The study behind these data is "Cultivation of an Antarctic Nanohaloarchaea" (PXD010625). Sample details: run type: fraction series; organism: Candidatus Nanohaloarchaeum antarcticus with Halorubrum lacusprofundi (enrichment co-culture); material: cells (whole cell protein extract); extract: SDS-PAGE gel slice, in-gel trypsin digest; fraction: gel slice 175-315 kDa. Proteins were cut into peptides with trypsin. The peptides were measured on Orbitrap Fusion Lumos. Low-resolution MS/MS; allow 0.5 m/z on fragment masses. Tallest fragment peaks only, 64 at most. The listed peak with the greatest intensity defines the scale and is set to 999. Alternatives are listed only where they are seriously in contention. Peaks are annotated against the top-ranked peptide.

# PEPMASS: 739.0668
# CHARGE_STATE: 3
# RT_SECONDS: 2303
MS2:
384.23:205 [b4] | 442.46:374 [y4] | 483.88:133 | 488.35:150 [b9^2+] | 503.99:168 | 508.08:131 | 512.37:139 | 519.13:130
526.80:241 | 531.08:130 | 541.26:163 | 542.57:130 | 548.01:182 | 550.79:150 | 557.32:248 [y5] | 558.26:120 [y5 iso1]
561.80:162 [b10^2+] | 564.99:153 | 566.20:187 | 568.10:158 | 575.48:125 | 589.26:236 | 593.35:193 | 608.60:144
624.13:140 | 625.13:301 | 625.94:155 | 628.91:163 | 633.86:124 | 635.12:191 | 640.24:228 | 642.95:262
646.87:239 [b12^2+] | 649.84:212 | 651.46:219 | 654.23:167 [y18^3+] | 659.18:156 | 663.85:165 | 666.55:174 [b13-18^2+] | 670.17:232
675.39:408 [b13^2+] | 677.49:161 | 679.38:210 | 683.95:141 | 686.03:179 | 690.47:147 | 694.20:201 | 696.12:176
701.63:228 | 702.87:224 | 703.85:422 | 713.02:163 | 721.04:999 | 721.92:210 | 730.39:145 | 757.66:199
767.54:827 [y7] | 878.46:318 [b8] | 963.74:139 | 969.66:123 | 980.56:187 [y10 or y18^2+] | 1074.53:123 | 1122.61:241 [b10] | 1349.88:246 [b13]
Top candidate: ALAQEHDLPFLGGVPLDPAVR
ID confidence: confident, 99%
Next best: n/a
PTMs: none
Molecular formula: C101H159N27O29
Calculated mass: 2214.1797 Da
Mass error: -0.5 ppm
Cleavages seen: 10 of 20
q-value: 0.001